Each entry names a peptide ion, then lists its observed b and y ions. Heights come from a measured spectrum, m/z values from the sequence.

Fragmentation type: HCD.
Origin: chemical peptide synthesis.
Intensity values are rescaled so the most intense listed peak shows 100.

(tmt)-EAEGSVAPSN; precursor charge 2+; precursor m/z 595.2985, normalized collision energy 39
133.061 ... 13 = y1
220.093 ... 42 = y2
317.146 ... 89 = y3
359.213 ... 15 = b1
388.183 ... 7 = y4
430.250 ... 11 = b2
559.292 ... 18 = b3
616.314 ... 17 = b4
703.346 ... 100 = b5
802.414 ... 68 = b6
873.452 ... 51 = b7

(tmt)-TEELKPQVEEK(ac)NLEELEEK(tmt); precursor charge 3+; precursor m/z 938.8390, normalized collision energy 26
376.276 ... 66 = y1
505.318 ... 60 = y2
528.300 ... 3 = b7 2+
577.835 ... 11 = b8 2+
634.361 ... 76 = y3
642.356 ... 5 = b9 2+
747.445 ... 47 = y4
791.930 ... 24 = b11 2+
830.482 ... 100 = b5
848.951 ... 20 = b12 2+
876.488 ... 54 = y5
905.493 ... 43 = b13 2+
927.535 ... 20 = b6
970.015 ... 11 = b14 2+
993.017 ... 19 = y14 2+
1005.530 ... 58 = y6
1034.536 ... 7 = b15 2+
1055.593 ... 5 = b7
1118.614 ... 15 = y7
1154.662 ... 11 = b8
1232.657 ... 15 = y8
1283.704 ... 10 = b9
1402.763 ... 4 = y9
1412.747 ... 8 = b10

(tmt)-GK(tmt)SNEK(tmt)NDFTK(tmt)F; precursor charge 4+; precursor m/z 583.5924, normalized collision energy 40
166.086 ... 1 = y1
287.192 ... 2 = b1
322.728 ... 4 = b2 2+
423.266 ... 6 = b4 2+
444.613 ... 3 = b6 3+
482.628 ... 5 = b7 3+
487.787 ... 8 = b5 2+
520.970 ... 100 = b8 3+
523.344 ... 14 = y2
569.993 ... 6 = b9 3+
603.675 ... 5 = b10 3+
624.392 ... 16 = y3
679.398 ... 6 = y7 2+
682.393 ... 1 = y11 3+
723.438 ... 1 = b7 2+
743.919 ... 1 = y8 2+
771.460 ... 31 = y4
780.951 ... 10 = b8 2+
800.940 ... 2 = y9 2+
844.456 ... 2 = y10 2+
854.485 ... 2 = b9 2+
886.487 ... 5 = y5
905.009 ... 3 = b10 2+
1000.530 ... 8 = y6

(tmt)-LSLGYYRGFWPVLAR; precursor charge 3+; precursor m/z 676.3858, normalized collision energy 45
175.119 ... 100 = y1
246.156 ... 13 = y2
278.184 ... 3 = y5 2+
343.254 ... 55 = b1
359.240 ... 14 = y3
430.286 ... 44 = b2
458.309 ... 8 = y4
541.813 ... 10 = b7 2+
543.370 ... 24 = b3
555.361 ... 57 = y5
570.324 ... 9 = b8 2+
600.392 ... 65 = b4
643.858 ... 25 = b9 2+
714.383 ... 2 = y11 2+
736.898 ... 25 = b10 2+
741.441 ... 17 = y6
763.455 ... 35 = b5
785.424 ... 9 = b11 2+
834.959 ... 5 = b12 2+
842.952 ... 4 = y14 2+
888.509 ... 9 = y7
926.518 ... 12 = b6
945.531 ... 35 = y8
1286.709 ... 7 = b9
1484.780 ... 5 = y12
1668.910 ... 3 = b12

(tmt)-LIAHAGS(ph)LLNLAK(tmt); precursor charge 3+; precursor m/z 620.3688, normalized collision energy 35
332.721 ... 52 = b4 2+
343.254 ... 6 = b1
368.239 ... 25 = b5 2+
376.276 ... 52 = y1
396.750 ... 39 = b6 2+
447.313 ... 100 = y2
456.338 ... 10 = b2
480.249 ... 3 = b7 2+
527.375 ... 38 = b3
536.791 ... 2 = b8 2+
560.397 ... 50 = y3
593.333 ... 12 = b9 2+
650.355 ... 20 = b10 2+
664.434 ... 26 = b4
674.440 ... 89 = y4
706.897 ... 5 = b11 2+
735.471 ... 7 = b5
787.524 ... 30 = y5
792.493 ... 4 = b6
900.608 ... 5 = y6

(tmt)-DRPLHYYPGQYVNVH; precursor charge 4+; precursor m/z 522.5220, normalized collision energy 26
156.077 ... 14 = y1
234.632 ... 1 = y4 2+
255.145 ... 5 = y2
316.164 ... 5 = y5 2+
337.857 ... 2 = b6 3+
369.188 ... 11 = y3
380.193 ... 1 = y6 2+
392.212 ... 6 = b7 3+
424.563 ... 1 = b8 3+
424.751 ... 8 = b5 2+
443.570 ... 6 = b9 3+
457.230 ... 16 = y8 2+
468.257 ... 16 = y4
486.256 ... 7 = b10 3+
506.282 ... 33 = b6 2+
540.610 ... 1 = b11 3+
587.814 ... 100 = b7 2+
631.320 ... 23 = y5
664.851 ... 37 = b9 2+
728.880 ... 31 = b10 2+
759.378 ... 3 = y6
810.412 ... 4 = b11 2+
816.400 ... 4 = y7
913.453 ... 2 = y8

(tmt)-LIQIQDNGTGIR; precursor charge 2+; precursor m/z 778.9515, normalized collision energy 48
175.119 ... 52 = y1
288.203 ... 4 = y2
343.254 ... 100 = b1
345.224 ... 8 = y3
446.272 ... 4 = y4
456.338 ... 49 = b2
503.294 ... 8 = y5
584.397 ... 52 = b3
617.337 ... 37 = y6
697.481 ... 7 = b4
732.363 ... 3 = y7
825.540 ... 1 = b5
860.422 ... 2 = y8
940.567 ... 3 = b6
1214.649 ... 1 = y11